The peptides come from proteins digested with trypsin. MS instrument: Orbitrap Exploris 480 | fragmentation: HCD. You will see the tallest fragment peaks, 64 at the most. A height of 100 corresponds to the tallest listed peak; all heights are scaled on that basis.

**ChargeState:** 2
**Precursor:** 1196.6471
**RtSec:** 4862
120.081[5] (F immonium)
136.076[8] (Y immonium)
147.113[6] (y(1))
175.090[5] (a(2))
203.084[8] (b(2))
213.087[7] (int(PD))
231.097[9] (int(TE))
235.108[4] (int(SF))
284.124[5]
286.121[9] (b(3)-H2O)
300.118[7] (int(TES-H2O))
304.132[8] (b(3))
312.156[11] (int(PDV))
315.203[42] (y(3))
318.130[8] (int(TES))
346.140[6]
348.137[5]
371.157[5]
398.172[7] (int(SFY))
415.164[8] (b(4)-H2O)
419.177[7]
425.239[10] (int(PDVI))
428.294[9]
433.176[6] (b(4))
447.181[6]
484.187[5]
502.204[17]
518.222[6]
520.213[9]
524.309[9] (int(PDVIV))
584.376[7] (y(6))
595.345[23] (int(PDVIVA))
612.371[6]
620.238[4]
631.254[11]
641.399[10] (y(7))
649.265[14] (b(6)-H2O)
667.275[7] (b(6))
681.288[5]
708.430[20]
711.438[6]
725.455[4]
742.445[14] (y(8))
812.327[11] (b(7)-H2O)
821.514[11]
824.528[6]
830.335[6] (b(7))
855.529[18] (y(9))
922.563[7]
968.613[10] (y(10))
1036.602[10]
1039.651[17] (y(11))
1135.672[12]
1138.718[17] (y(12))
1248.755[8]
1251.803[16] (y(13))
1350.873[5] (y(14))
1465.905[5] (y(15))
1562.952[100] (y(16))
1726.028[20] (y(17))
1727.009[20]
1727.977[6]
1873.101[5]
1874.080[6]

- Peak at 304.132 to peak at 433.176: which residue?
  A residue mass of 129.043, that of glutamate (E), matches the observed gap of 129.044.

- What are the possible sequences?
  MATESFYPDVIVAILTGGVIPAK
Conf.: 0.99

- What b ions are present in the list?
  b2, b3, b4, b6 and b7.

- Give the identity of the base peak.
  The signal at m/z 1562.952 corresponds to y(16), namely the last 16 residues (PDVIVAILTGGVIPAK), charge 1+.

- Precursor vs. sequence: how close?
  Referenced to the computed m/z of 1196.6453, the error is +1.5 ppm.

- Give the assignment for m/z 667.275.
  It is b(6) at m/z 667.275: the first 6 residues (MATESF), charge 1+.